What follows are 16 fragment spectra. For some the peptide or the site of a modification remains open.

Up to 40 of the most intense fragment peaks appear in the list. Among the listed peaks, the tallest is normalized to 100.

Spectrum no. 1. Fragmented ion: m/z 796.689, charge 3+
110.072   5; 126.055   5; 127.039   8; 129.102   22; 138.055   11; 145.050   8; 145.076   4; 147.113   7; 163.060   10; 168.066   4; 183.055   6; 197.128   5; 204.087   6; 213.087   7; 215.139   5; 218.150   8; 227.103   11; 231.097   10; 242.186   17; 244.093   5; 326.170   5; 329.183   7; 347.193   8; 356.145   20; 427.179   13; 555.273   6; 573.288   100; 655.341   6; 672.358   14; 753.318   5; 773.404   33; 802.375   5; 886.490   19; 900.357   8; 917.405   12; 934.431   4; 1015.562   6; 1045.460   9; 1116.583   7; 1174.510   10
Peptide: KLS(ph)ESQM(ox)DQETEITVPEEAK
Probability correct: 65%
Close rivals: KLSES(ph)QM(ox)DQETEITVPEEAK, 30%
Same sequence; the site is what is uncertain.
Peak labels under the best match: y1-18 at 129.102, y1 at 147.113, VP internal at 197.128, ET-18 internal at 213.087, IT internal at 215.139, y2 at 218.150, PE internal at 227.103, ET internal at 231.097, b2 at 242.186, DQ internal at 244.093, VPE internal at 326.170, y3-18 at 329.183, y3 at 347.193, PEE internal at 356.145, y5-18 at 555.273, y5 at 573.288, b6-98 at 655.341, y6 at 672.358, b6 at 753.318, y7 at 773.404, b7-98 at 802.375, y8 at 886.490, b7 at 900.357, b8-98 at 917.405, b9-98 at 1045.460, y10 at 1116.583, b10-98 at 1174.510

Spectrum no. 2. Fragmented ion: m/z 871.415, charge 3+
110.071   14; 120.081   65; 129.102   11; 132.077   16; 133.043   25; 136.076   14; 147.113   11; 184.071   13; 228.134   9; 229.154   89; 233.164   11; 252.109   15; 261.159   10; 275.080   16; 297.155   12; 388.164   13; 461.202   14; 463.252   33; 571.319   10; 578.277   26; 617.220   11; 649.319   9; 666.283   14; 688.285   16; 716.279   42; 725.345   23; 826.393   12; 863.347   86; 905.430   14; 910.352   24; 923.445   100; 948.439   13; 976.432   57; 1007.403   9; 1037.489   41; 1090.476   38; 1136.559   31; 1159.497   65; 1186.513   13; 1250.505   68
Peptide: NHM(ox)W(diox)VFINC(cam)LIVNPTFDSQTK
Probability correct: 90%
Chemical formula: C116H174N30O35S2
Bonds covered: 14 of 20
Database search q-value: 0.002
Peak labels: imm H at 110.071, imm F at 120.081, y1-18 at 129.102, imm C(cam) at 133.043, y1 at 147.113, IN internal at 228.134, FI-28 internal at 233.164, b2 at 252.109, FI internal at 261.159, NC(cam) internal at 275.080, INC(cam) internal at 388.164, PTFD internal at 461.202, y4 at 463.252, y5 at 578.277, a5 at 688.285, b5 at 716.279, y6 at 725.345, y7 at 826.393, b6 at 863.347, y8-18 at 905.430, y8 at 923.445, a7 at 948.439, b7 at 976.432, y9 at 1037.489, b8 at 1090.476, y10 at 1136.559, b9-64 at 1186.513, b9 at 1250.505

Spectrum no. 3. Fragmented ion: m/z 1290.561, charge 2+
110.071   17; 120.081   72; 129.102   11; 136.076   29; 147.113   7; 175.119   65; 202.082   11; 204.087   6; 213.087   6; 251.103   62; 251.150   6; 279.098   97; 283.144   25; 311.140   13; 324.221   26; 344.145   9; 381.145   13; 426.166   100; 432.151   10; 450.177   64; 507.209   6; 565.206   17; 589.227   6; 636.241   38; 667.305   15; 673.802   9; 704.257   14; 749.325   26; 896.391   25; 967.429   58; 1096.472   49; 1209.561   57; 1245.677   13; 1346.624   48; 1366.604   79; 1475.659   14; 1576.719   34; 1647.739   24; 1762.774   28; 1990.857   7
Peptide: DYFYDIDATEHLEAFIADC(cam)DR selected as M+1
Probability correct: 99%
Chemical formula: C114H159N27O40S
Bonds covered: 18 of 20
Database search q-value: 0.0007
Peak labels: imm H at 110.071, imm F at 120.081, imm Y at 136.076, y1 at 175.119, a2 at 251.103, HL internal at 251.150, b2 at 279.098, YF-28 internal at 283.144, YF internal at 311.140, DID internal at 344.145, b3 at 426.166, y3 at 450.177, YDID internal at 507.209, y4 at 565.206, b4 at 589.227, y5 at 636.241, b5 at 704.257, y6 at 749.325, y7 at 896.391, y8 at 967.429, y9 at 1096.472, y10 at 1209.561, y11 at 1346.624, y12 at 1475.659, y13 at 1576.719, y14 at 1647.739, y15 at 1762.774

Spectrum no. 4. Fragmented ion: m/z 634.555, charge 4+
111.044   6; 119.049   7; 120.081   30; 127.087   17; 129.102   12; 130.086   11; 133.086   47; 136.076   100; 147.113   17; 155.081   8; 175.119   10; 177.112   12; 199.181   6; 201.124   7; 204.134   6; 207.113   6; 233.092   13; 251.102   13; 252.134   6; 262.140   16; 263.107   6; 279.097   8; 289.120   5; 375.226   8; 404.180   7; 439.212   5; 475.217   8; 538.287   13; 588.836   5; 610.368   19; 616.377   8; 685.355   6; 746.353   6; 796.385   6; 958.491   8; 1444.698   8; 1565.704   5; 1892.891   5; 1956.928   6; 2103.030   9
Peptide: YDGPPLTLLIDQGSVDQFYLDK, carrying a calcium ion in place of two protons (+37.947 Da) at an undetermined site
Probability correct: 40%
Peak labels: imm F at 120.081, GP-28 internal at 127.087, y1-18 at 129.102, y1-17 at 130.086, imm Y at 136.076, y1 at 147.113, GP internal at 155.081, a2 at 251.102, GPP internal at 252.134, y2 at 262.140, b2 at 279.097, y3 at 375.226, y4 at 538.287, y5 at 685.355, y6-17 at 796.385, y16 at 1892.891, y18 at 2103.030

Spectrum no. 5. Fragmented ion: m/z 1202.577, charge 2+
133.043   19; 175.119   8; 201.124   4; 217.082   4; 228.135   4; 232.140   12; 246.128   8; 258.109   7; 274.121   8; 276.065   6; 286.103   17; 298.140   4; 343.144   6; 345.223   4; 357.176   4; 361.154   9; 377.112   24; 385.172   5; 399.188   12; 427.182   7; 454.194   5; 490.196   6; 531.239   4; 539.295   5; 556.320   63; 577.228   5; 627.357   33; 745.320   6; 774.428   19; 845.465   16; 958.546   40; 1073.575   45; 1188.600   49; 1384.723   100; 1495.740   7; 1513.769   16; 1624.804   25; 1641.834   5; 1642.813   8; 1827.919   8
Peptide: TDC(cam)LSSVQEPVN(deam)DIAFAPNLGR
Probability correct: 99%
Chemical formula: C102H162N28O37S
Bonds covered: 17 of 21
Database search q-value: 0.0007
Peak labels: imm C(cam) at 133.043, y1 at 175.119, LS internal at 201.124, b2 at 217.082, VQ internal at 228.135, y2 at 232.140, C(cam)L-28 internal at 246.128, QE internal at 258.109, C(cam)L internal at 274.121, DC(cam) internal at 276.065, C(cam)LS-18 internal at 343.144, y3 at 345.223, VQE internal at 357.176, C(cam)LS internal at 361.154, b3 at 377.112, PVN(deam)D internal at 427.182, b4 at 490.196, y5-17 at 539.295, y5 at 556.320, b5 at 577.228, y6 at 627.357, b7-18 at 745.320, y7 at 774.428, y8 at 845.465, y9 at 958.546, y10 at 1073.575, y11 at 1188.600, y13 at 1384.723, y14-18 at 1495.740, y14 at 1513.769, y15-17 at 1624.804, y15 at 1641.834, y17 at 1827.919

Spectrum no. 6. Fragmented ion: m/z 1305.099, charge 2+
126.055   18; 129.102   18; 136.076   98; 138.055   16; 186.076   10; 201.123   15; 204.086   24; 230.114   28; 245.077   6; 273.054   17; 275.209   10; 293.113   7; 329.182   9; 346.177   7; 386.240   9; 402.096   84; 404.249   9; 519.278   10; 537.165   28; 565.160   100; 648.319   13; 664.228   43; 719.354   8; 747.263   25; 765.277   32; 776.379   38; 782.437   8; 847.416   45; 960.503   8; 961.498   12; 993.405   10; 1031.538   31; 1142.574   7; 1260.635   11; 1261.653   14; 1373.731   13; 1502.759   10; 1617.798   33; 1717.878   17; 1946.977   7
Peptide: C(pyrocam)EEYVTQVDELTQALAGAEDEKK
Probability correct: 75%
Peak labels: y1-18 at 129.102, imm Y at 136.076, VT internal at 201.123, TQ internal at 230.114, DE internal at 245.077, b2 at 273.054, y2 at 275.209, EY internal at 293.113, VTQ internal at 329.182, y3-18 at 386.240, b3 at 402.096, y3 at 404.249, y4 at 519.278, a4 at 537.165, b4 at 565.160, y5 at 648.319, b5 at 664.228, y6 at 719.354, b6-18 at 747.263, b6 at 765.277, y7 at 776.379, y8 at 847.416, y9 at 960.503, y10 at 1031.538, y11-17 at 1142.574, y12 at 1260.635, y13 at 1373.731, y14 at 1502.759, y15 at 1617.798

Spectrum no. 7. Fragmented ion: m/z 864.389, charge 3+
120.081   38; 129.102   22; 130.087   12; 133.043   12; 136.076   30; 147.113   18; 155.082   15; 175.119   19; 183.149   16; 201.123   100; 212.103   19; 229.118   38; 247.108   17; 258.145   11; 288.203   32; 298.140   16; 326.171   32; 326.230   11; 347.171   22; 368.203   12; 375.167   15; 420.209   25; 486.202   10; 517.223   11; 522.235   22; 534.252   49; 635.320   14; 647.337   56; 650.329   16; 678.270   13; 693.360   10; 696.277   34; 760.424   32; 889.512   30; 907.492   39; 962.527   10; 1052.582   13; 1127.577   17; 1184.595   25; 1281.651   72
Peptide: DLSELNEC(cam)PLDPGGYFIINGSEK and an aluminium ion in place of three protons (+23.958 Da), position not fixed by the fragments
Probability correct: 90%
Peak labels: imm F at 120.081, y1-18 at 129.102, y1-17 at 130.087, imm C(cam) at 133.043, imm Y at 136.076, y1 at 147.113, PG internal at 155.082, a2 at 201.123, PGG internal at 212.103, b2 at 229.118, y2-18 at 258.145, b3-18 at 298.140, PLD internal at 326.171, PGGY internal at 375.167, y4 at 420.209, C(cam)PLD internal at 486.202, y5-17 at 517.223, PGGYF internal at 522.235, y5 at 534.252, PGGYFI internal at 635.320, y6 at 647.337, b6-18 at 678.270, b6 at 696.277, y7 at 760.424, y8 at 907.492, y10 at 1127.577, y11 at 1184.595, y12 at 1281.651

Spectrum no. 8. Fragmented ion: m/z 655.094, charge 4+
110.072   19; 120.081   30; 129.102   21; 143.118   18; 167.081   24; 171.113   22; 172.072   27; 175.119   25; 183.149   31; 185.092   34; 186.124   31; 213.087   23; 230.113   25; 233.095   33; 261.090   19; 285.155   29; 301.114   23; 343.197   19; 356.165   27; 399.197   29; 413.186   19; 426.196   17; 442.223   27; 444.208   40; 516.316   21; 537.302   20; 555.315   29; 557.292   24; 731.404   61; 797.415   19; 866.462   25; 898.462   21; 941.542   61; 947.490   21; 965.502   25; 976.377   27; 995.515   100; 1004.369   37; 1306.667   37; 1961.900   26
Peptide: EMLGINVPTDKLPDVPTADLVHDK
Probability correct: 90%
Chemical formula: C115H189N29O38S
Bonds covered: 6 of 23
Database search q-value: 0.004
Peak labels: imm H at 110.072, y1-18 at 129.102, a2 at 233.095, b2 at 261.090, GIN internal at 285.155, b3-18 at 356.165, y3 at 399.197, b4-18 at 413.186, PTDKL internal at 555.315, y7 at 797.415, y8 at 898.462, y9 at 995.515, y12 at 1306.667

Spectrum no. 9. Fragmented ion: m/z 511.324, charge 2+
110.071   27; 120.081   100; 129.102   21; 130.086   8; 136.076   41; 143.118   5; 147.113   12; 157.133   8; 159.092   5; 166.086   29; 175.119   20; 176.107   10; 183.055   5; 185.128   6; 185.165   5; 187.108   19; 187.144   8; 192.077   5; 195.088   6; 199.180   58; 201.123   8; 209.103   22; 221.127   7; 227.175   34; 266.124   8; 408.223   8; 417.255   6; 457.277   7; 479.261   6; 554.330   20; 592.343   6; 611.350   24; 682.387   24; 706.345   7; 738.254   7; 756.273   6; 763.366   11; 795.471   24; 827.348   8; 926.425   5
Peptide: IIIAGPPGVGK
Probability correct: 99%
Chemical formula: C48H84N12O12
Bonds covered: 6 of 10
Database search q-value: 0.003
Specificity: one end was not made by the enzyme
Peak labels: y1-18 at 129.102, y1-17 at 130.086, y1 at 147.113, y2-17 at 187.108, a2 at 199.180, b2 at 227.175, PPGVG internal at 408.223, y5 at 457.277, y6 at 554.330, y7 at 611.350, y8 at 682.387, y9 at 795.471

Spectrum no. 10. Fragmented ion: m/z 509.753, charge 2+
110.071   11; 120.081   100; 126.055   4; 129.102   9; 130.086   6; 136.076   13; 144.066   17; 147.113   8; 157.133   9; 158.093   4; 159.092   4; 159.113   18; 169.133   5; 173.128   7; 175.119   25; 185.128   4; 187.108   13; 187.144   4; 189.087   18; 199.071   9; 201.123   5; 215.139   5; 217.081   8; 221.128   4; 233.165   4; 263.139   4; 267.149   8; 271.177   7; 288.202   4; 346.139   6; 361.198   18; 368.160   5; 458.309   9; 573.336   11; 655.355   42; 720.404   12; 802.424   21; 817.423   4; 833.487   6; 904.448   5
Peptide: DTFFGYIR
Probability correct: 95%
Chemical formula: C49H67N11O13
Bonds covered: 4 of 7
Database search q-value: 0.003
Peak labels: imm F at 120.081, imm Y at 136.076, y1-17 at 158.093, y1 at 175.119, a2 at 189.087, b2-18 at 199.071, b2 at 217.081, y2-17 at 271.177, y2 at 288.202, b3-18 at 346.139, FGY internal at 368.160, y5 at 655.355, y6 at 802.424

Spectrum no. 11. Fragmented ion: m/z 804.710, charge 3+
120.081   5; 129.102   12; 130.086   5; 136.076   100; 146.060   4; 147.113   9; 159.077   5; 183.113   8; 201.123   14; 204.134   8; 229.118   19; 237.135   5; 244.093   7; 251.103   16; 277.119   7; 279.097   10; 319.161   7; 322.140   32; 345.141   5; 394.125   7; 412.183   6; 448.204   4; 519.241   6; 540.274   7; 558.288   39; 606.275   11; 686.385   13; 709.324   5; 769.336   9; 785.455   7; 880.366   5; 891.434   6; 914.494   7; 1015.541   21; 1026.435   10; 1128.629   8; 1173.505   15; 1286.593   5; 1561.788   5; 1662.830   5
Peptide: IDYDDQTNEW(kyn)LTEVKPNAEK
Probability correct: 85%
Chemical formula: C104H158N26O40
Bonds covered: 10 of 19
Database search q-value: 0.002
Peak labels: y1-18 at 129.102, y1-17 at 130.086, imm Y at 136.076, y1 at 147.113, a2 at 201.123, b2 at 229.118, DQ internal at 244.093, DY-28 internal at 251.103, DY internal at 279.097, DQT internal at 345.141, DYD internal at 394.125, PNAE internal at 412.183, y5-18 at 540.274, y5 at 558.288, y6 at 686.385, y7 at 785.455, y8 at 914.494, y9 at 1015.541, y10 at 1128.629, y13 at 1561.788, y14 at 1662.830

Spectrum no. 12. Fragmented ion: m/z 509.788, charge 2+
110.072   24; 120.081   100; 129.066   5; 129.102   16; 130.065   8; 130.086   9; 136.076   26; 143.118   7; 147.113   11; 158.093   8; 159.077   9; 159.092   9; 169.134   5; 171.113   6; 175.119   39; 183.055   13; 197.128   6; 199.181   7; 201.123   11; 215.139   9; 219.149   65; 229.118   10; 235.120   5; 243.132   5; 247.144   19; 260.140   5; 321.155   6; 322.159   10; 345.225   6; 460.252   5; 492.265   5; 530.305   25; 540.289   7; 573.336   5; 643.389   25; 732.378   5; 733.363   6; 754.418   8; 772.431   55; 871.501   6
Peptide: FVELGQAVR
Probability correct: 99%
Chemical formula: C46H75N13O13
Bonds covered: 6 of 8
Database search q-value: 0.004
Specificity: one end was not made by the enzyme
Peak labels: imm F at 120.081, LG-28 internal at 143.118, y1-17 at 158.093, LG internal at 171.113, y1 at 175.119, VE-28 internal at 201.123, EL-28 internal at 215.139, a2 at 219.149, VE internal at 229.118, EL internal at 243.132, b2 at 247.144, y3 at 345.225, y5 at 530.305, y6 at 643.389, y7-18 at 754.418, y7 at 772.431, y8 at 871.501

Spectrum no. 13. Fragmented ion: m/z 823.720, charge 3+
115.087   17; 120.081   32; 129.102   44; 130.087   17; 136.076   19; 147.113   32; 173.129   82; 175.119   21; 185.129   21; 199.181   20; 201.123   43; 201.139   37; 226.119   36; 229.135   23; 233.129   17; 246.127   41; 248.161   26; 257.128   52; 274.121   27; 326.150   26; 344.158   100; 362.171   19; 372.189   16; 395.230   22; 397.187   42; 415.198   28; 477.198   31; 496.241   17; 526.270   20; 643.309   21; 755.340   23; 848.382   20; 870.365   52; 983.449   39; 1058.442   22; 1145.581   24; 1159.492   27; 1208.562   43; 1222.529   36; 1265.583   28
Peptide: TVGNPYTDVQQGPQIDNDMFTK selected as M+1
Probability correct: 99%
Chemical formula: C106H162N28O38S
Bonds covered: 12 of 21
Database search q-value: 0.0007
Peak labels: imm F at 120.081, y1-18 at 129.102, y1-17 at 130.087, imm Y at 136.076, y1 at 147.113, a2 at 173.129, b2 at 201.123, PQ internal at 226.119, y2 at 248.161, PYT-18 internal at 344.158, PYT internal at 362.171, b4 at 372.189, y3 at 395.230, PYTD internal at 477.198, y4 at 526.270, y6 at 755.340, b8 at 848.382, y7 at 870.365, y8 at 983.449, y10 at 1208.562, y11 at 1265.583

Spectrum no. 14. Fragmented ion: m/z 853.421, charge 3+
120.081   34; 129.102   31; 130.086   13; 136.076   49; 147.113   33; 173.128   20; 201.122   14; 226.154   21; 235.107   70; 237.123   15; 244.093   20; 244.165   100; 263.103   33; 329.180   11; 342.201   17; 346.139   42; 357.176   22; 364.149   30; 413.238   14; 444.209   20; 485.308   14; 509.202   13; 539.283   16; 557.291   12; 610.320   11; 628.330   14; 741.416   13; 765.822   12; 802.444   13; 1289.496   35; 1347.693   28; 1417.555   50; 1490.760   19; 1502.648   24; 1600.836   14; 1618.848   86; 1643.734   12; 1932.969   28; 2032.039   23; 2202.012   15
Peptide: DFTYVAQDPVDQLLLGPAYGIPK, carrying a calcium ion in place of two protons (+37.947 Da) at an undetermined site
Probability correct: 90%
Peak labels: imm F at 120.081, y1-18 at 129.102, y1-17 at 130.086, imm Y at 136.076, y1 at 147.113, y2-18 at 226.154, a2 at 235.107, QD internal at 244.093, y2 at 244.165, b2 at 263.103, b3-18 at 346.139, b3 at 364.149, b4-18 at 509.202, y8 at 802.444, b11 at 1289.496, b12 at 1417.555, y15-18 at 1600.836, y15 at 1618.848, b14 at 1643.734, y18 at 1932.969, y19 at 2032.039, b20 at 2202.012

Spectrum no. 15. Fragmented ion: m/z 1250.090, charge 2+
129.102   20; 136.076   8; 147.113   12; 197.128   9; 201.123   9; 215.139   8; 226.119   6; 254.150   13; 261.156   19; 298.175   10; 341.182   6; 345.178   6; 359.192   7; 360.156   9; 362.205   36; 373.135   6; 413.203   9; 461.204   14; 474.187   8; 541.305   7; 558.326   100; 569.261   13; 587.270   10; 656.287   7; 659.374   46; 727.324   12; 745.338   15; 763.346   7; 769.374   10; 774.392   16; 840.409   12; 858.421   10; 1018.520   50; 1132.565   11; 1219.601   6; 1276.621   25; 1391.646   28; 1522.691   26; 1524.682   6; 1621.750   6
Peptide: ASISSSETLVMN(deam)GSNPFDTPVTNK selected as M+2
Probability correct: 90%
Chemical formula: C105H169N27O41S
Bonds covered: 15 of 23
Peak labels: y1-18 at 129.102, y1 at 147.113, PV internal at 197.128, SI internal at 201.123, TL internal at 215.139, b3-18 at 254.150, y2 at 261.156, TPV internal at 298.175, b4-18 at 341.182, y3-17 at 345.178, b4 at 359.192, PFD internal at 360.156, y3 at 362.205, DTPV internal at 413.203, PFDT internal at 461.204, y5-17 at 541.305, y5 at 558.326, y6 at 659.374, b8-18 at 745.338, b8 at 763.346, y7 at 774.392, b9-18 at 858.421, y9 at 1018.520, y10 at 1132.565, y11 at 1219.601, y12 at 1276.621, y13 at 1391.646, y14 at 1522.691, y15 at 1621.750

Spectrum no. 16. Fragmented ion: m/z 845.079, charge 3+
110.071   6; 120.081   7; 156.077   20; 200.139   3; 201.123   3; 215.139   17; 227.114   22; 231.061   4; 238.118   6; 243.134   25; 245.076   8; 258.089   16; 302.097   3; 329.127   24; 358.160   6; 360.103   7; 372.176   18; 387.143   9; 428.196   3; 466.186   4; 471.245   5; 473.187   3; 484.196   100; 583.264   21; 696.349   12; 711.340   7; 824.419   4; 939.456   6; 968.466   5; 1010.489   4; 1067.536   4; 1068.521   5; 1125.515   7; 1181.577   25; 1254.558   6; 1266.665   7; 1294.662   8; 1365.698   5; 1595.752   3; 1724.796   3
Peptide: IEEVPRDEVNLADDEIIVPC(cam)AH
Probability correct: 99%
Chemical formula: C108H173N29O39S
Bonds covered: 16 of 21
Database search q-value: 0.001
Organism: Spodoptera frugiperda
Specificity: one end was not made by the enzyme
Peak labels: imm H at 110.071, y1 at 156.077, a2 at 215.139, y2 at 227.114, DD internal at 231.061, b2 at 243.134, DE internal at 245.076, PC(cam) internal at 258.089, ADD internal at 302.097, PC(cam)A internal at 329.127, EEV internal at 358.160, DDE internal at 360.103, b3 at 372.176, y3 at 387.143, VPC(cam)A internal at 428.196, y4-18 at 466.186, b4 at 471.245, DDEI internal at 473.187, y4 at 484.196, y5 at 583.264, y6 at 696.349, PRDEVN internal at 711.340, b8 at 968.466, b9 at 1067.536, b10 at 1181.577, a11 at 1266.665, b11 at 1294.662, b12 at 1365.698, b14 at 1595.752, b15 at 1724.796

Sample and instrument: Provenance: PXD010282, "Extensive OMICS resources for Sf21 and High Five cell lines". Species in the dataset: Spodoptera frugiperda and Trichoplusia ni. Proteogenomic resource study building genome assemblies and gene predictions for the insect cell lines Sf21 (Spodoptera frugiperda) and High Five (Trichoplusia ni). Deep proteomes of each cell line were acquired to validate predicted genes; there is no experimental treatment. Digest: trypsin. Fragments with a clear isotope pattern were recalculated as singly charged ions.